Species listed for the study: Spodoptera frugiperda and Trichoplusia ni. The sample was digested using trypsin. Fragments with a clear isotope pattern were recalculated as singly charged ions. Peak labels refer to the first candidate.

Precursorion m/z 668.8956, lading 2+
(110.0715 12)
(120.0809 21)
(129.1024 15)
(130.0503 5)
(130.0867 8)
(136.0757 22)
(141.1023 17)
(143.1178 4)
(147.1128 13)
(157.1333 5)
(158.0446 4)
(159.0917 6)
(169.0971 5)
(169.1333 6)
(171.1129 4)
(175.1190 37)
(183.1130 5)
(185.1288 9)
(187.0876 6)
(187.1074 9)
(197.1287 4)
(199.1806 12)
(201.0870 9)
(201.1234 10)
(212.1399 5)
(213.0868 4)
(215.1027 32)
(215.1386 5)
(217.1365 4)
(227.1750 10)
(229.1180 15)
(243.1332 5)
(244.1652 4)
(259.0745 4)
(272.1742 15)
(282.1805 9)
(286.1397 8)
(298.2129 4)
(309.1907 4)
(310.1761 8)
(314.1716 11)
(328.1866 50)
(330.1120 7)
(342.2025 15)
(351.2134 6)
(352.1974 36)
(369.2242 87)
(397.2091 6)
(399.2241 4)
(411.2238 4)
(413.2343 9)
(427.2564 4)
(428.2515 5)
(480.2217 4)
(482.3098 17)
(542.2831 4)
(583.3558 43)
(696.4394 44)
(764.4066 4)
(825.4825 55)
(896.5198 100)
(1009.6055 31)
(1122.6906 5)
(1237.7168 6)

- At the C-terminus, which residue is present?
  R (arginine).

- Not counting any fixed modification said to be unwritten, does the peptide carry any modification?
  No modifications to list.

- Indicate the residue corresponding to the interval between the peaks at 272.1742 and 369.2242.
  The two peaks differ by 97.0500; this matches proline (P), residue mass 97.0528.

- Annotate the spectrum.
  175.1190 (y1 +R); 272.1742 (y2 +P); 369.2242 (y3 +P); 482.3098 (y4 +L); 583.3558 (y5 +T); 696.4394 (y6 +I); 825.4825 (y7 +E); 896.5198 (y8 +A); 1009.6055 (y9 +L); 1122.6906 (y10 +L); 1237.7168 (y11 +D); 215.1027 (b2 +VD); 328.1866 (b3 +L); 351.2134 (y3-H2O); 352.1974 (y3-NH3); 310.1761 (b3-H2O); 187.1074 (a2); 157.1333 (internal-LA-CO); 185.1288 (internal-LA); 197.1287 (internal-IT-H2O); 199.1806 (internal-LL-CO); 201.0870 (internal-AE); 201.1234 (internal-DL-CO); 215.1386 (internal-IT); 227.1750 (internal-LL); 229.1180 (internal-DL); 243.1332 (internal-EI); 298.2129 (internal-LLA); 314.1716 (internal-LAE); 342.2025 (internal-DLL); 427.2564 (internal-LLAE)

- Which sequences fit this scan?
  1. VDLLAEITLPPR [0.99]

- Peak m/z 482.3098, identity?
  That peak, m/z 482.3098, is y4: the last 4 residues (LPPR), charge 1+.